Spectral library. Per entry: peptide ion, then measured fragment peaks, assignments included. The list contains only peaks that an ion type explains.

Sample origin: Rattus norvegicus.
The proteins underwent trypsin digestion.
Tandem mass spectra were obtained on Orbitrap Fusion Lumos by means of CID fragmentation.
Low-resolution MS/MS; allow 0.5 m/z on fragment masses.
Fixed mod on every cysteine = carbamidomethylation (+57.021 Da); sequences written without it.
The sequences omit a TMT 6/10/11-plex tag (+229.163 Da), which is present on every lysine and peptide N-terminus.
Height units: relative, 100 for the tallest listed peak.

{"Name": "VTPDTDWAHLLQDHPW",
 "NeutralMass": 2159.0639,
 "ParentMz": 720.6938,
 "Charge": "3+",
 "mz": [302.2, 421.2, 430.2, 439.2, 523.5, 626.8, 642.3, 643.3, 652.1, 664.3, 682.3, 683.5, 740.2, 760.1, 795.3, 796.3, 804.1, 858.4, 859.5, 861.7, 908.5, 909.4, 916.6, 930.3, 978.7, 1044.6, 1045.5, 1046.5, 1115.6],
 "intensity": [29, 3, 4, 3, 17, 27, 20, 8, 24, 4, 7, 36, 12, 24, 20, 8, 14, 29, 10, 50, 17, 8, 26, 100, 4, 4, 13, 6, 19],
 "ion": ["y2", "y3-H2O", "b2", "y3", "y8++", "b9++", "b4", "b4 M+1", "y10++", "y5-H2O", "y5", "b10++", "b11++", "y12++", "y6", "y6 M+1", "b12++", "b6", "b6 M+1", "b13++", "y7", "y7 M+1", "y15++", "b14++", "b15++", "b7", "y8", "y8 M+1", "b8"]}
Match confidence: 99%

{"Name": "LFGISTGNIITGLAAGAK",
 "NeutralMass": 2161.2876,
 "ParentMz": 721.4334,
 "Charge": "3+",
 "mz": [376.2, 377.3, 447.3, 448.4, 486.3, 504.3, 505.4, 566.8, 575.4, 576.3, 623.5, 646.4, 660.4, 693.6, 747.6, 758.8, 759.4, 794.7, 830.3, 858.8, 894.3, 1245.7],
 "intensity": [26, 4, 24, 5, 5, 58, 12, 4, 17, 5, 6, 5, 7, 16, 6, 14, 20, 86, 100, 62, 56, 5],
 "ion": ["y1", "y1 M+1", "y2", "y2 M+1", "y3-H2O", "y3", "y3 M+1", "b9++", "y4", "y4 M+1", "b10++", "y5", "b4", "b12-H2O++", "b5", "b13++", "y6", "b14++", "b15++", "b16++", "b17++", "b10"]}
Match confidence: 99%

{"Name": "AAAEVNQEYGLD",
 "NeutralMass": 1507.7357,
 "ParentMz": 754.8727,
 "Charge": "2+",
 "mz": [304.1, 467.2, 596.3, 671.4, 745.9, 785.5, 838.3, 913.5, 1042.5, 1043.4, 1205.7, 1262.7],
 "intensity": [17, 44, 12, 45, 43, 13, 28, 36, 100, 8, 91, 72],
 "ion": ["y3", "y4", "y5", "b5", "precursor-H2O++", "b6", "y7", "b7", "b8", "b8 M+1", "b9", "b10"]}
Match confidence: 99%